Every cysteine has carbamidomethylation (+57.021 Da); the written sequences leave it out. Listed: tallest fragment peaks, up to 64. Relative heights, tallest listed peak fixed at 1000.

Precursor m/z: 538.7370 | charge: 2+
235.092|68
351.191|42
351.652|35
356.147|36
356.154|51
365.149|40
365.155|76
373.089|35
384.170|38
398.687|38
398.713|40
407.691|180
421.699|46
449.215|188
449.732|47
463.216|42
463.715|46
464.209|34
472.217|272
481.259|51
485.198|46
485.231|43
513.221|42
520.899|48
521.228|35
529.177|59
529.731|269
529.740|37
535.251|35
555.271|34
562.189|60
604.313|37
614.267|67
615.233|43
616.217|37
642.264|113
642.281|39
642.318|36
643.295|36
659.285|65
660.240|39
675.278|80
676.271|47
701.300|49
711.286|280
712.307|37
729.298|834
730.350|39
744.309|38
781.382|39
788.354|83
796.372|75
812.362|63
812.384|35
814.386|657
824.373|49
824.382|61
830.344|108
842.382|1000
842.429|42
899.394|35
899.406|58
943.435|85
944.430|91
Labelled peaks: [(529.731, "precursor-H2O++"), (944.430, "y(8)-H2O+"), (788.354, "y(6)+"), (675.278, "y(5)+"), (562.189, "y(4)+"), (555.271, "b(6)-NH3+")]
Sequence: NSSIIGDY(+79.97)K
Estimated probability: 90%
Close rivals: none
Mods: phosphorylation on Y8; Molecular formula: C43H70N11O19P; Monoisotopic mass: 1075.4587 Da; Mass error: +0.7 ppm; Explained intensity: 9%; Bonds covered: 3 of 8; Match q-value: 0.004; Organism: Homo sapiens

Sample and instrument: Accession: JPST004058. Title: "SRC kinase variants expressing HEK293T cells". The sample was taken from Homo sapiens. The sample: strain: HEK293T; material: cell lysate; extract: TiO2 phosphopeptide enrichment. The protease here was trypsin.